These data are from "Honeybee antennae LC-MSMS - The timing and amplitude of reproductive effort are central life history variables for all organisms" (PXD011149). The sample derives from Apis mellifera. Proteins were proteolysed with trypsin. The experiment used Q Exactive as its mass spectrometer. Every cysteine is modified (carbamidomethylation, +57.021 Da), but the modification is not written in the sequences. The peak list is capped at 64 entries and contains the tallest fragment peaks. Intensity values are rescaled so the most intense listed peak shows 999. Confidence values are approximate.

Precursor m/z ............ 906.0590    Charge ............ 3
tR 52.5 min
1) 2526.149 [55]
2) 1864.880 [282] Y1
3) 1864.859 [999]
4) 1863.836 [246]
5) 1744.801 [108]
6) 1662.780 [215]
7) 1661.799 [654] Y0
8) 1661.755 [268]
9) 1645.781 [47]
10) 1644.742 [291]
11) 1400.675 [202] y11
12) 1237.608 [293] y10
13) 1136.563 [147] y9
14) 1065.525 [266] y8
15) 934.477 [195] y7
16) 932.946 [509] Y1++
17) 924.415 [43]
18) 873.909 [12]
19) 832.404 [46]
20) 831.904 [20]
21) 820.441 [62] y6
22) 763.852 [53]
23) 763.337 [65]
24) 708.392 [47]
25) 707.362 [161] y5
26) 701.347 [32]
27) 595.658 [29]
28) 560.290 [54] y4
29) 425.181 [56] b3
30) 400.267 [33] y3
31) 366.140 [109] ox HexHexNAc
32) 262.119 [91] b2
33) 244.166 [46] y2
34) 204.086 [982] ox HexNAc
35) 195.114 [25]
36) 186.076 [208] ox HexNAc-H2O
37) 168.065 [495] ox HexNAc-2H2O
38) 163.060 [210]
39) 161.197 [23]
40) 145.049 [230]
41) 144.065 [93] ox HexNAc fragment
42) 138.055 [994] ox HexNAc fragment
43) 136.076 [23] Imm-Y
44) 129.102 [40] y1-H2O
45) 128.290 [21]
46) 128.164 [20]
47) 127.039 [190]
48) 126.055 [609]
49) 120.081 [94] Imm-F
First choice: FN[Glycan:HexNAc2Hex4]YTAMNLFCRPK
Probability: 90%
Mods: an N-glycan of composition HexNAc2Hex4 on N2; Chemical formula: C115H178N22O49S2; Monoisotopic mass: 2715.1554 Da; Precursor mass error: -0.1 ppm; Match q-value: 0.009; Source protein: Uncharacterized protein LOC408695 (LOC408695, A0A7M7R306); Location: 71-83